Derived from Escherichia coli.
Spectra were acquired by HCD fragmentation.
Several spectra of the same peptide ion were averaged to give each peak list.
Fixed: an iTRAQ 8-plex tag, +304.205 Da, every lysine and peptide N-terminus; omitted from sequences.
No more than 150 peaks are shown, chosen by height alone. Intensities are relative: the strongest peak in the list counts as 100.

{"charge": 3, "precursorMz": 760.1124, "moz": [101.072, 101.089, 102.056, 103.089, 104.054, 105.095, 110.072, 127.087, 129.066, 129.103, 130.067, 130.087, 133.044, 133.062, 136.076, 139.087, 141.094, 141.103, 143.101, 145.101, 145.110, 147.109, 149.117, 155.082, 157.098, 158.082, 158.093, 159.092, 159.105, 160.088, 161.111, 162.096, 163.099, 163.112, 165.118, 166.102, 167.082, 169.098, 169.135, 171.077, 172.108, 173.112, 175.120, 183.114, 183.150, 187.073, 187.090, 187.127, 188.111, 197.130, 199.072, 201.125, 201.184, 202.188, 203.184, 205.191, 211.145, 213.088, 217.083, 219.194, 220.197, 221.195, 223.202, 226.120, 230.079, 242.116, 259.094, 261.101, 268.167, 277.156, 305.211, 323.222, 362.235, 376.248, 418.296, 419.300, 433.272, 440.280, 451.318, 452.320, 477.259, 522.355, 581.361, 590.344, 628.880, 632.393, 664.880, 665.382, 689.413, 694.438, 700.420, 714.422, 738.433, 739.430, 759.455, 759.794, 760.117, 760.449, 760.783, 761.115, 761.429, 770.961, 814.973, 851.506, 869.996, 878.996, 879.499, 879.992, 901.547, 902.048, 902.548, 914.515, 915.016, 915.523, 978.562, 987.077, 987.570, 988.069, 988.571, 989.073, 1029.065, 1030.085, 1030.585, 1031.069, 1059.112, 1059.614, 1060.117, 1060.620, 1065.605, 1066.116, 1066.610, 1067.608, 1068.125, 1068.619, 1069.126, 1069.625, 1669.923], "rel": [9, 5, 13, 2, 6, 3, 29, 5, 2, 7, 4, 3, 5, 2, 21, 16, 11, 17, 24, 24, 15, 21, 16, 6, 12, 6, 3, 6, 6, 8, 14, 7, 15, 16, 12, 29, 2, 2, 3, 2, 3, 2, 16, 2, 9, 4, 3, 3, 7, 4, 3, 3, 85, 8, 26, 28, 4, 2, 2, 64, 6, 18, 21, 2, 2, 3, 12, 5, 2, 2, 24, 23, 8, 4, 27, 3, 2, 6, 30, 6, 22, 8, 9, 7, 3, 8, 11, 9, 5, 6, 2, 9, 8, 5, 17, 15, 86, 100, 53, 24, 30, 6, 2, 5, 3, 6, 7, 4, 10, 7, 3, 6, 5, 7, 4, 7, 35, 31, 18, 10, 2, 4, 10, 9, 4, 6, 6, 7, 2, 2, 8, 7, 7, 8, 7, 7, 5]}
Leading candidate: GDLVSRPIGEVLSEAK (confidence 0.90)
Elemental formula: C86[13C]14H172N26[15N]2O31
Bonds covered: 9 of 15
Explained peaks: 451.318: y1, 522.355: y2, 738.433: y4, 851.506: y5, 901.547: y14 2+, 362.235: b1, 477.259: b2, 590.344: b3, 689.413: b4, 664.880: b10 2+, 714.422: b11 2+, 770.961: b12 2+, 878.996: b14 2+, 914.515: b15 2+, 915.523: b6-NH3, 869.996: b14-H2O 2+, 760.117: prec 3+, 102.056: imm. E, 305.211: intact tag, 452.320: y1 isotope, 665.382: b10 2+ isotope, 739.430: y4 isotope, 760.449: prec 3+ isotope, 760.783: prec 3+ 2nd isotope, 761.115: prec 3+ 3rd isotope, 879.499: b14 2+ isotope, 879.992: b14 2+ 2nd isotope, 902.048: y14 2+ isotope, 902.548: y14 2+ 2nd isotope, 915.016: b15 2+ isotope